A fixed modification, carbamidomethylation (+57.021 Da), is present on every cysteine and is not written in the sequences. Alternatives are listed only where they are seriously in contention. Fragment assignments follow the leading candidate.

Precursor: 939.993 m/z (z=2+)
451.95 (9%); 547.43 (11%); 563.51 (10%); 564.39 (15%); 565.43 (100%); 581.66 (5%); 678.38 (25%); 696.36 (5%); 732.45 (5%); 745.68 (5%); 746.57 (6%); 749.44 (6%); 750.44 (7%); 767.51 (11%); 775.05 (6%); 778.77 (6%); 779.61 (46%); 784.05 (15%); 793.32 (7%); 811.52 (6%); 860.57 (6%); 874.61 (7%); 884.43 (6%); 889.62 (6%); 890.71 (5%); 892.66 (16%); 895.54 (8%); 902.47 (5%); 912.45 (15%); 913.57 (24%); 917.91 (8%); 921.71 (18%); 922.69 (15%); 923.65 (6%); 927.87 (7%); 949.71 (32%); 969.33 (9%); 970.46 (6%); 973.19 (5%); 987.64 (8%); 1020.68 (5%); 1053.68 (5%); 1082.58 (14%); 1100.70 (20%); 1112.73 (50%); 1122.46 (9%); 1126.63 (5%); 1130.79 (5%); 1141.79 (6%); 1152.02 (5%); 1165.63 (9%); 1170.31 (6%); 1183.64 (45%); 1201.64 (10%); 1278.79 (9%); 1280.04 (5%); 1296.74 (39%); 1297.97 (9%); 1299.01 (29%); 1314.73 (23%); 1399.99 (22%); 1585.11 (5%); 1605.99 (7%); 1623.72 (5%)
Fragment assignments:
y5	565.43
y7	779.61
y8	892.66
y9	949.71
y10	1112.73
y12	1299.01
y13	1399.99
b6	696.36
b7	767.51
b10	1100.70
b11	1201.64
b12	1314.73
y5-18	547.43
y15-18^2	784.05
b5-17	564.39
b6-18	678.38
b7-18	749.44
b7-17	750.44
b8-18	912.45
b10-18	1082.58
b12-18	1296.74
b15-18	1605.99
a8	902.47
b11-18 or y11	1183.64
Best hit: MYGQTDAYGLTIPLVTK[Label:13C(6)15N(2)] - 99%
Mods: a heavy SILAC label on K17 | Formula: C79[13C]6H135N17[15N]2O26S | Calculated mass: 1877.9688 Da | Bonds covered: 9 of 16 | From protein: Tyrosine--tRNA ligase (tyrS, A6QHR2) | Observed mass: 1877.971 Da

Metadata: The specimen is from Staphylococcus aureus subsp. aureus str. Newman. Protease: trypsin. Method used for fragmentation: CID. Fragment m/z values are accurate only to about 0.5.